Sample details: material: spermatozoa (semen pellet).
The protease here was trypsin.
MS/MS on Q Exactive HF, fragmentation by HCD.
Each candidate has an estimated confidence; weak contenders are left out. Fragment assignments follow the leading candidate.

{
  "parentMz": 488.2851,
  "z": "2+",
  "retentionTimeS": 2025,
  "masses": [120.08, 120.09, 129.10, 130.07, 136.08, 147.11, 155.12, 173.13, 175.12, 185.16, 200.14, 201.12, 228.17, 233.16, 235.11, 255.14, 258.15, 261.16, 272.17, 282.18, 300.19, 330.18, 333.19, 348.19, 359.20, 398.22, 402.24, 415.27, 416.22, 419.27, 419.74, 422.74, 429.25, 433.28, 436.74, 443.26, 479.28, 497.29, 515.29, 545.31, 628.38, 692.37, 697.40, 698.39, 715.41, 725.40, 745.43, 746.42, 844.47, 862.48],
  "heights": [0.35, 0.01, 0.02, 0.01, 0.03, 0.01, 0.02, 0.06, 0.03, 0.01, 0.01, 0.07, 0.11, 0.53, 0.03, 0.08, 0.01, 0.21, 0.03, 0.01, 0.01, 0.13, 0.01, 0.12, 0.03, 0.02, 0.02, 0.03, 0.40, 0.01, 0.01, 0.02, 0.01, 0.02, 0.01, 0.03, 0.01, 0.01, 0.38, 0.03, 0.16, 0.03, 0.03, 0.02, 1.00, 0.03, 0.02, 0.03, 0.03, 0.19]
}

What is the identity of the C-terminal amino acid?
R = arginine.

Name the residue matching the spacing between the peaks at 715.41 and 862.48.
The residue mass of phenylalanine (F) is 147.07, which matches the gap of 147.07.

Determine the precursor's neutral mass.
The value is 974.556 Da, the product of (m/z − 1.00728) and 2.

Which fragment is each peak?
120.08 Imm-F, 173.13 internal-SL-28, 175.12 y1, 201.12 internal-SL, 233.16 a2, 235.11 internal-FS, 255.14 y2-17, 258.15 y5^2, 261.16 b2, 272.17 y2, 282.18 internal-SLV-18, 300.19 internal-SLV, 330.18 b3-18, 348.19 b3, 359.20 y3, 398.22 y4-18, 416.22 y4, 422.74 y8-18^2, 443.26 b4-18, 479.28 p-18^2, 497.29 y5-18, 515.29 y5, 628.38 y6, 697.40 y7-18, 698.39 y7-17, 715.41 y7, 844.47 y8-18, 862.48 y8

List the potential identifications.
#1 LFSLVGSPR [0.99]

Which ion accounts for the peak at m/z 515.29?
Ion y5 is the peak at m/z 515.29: the last 5 residues (VGSPR), charge 1+.

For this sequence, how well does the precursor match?
The m/z should be 488.2847 in theory, so the error is +0.7 ppm.

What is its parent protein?
Hyaluronidase (SPAM1, F7B5T3), residues 68 to 76.

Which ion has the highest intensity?
m/z 715.41 is assigned as y7, that is, the last 7 residues (SLVGSPR), charge 1+.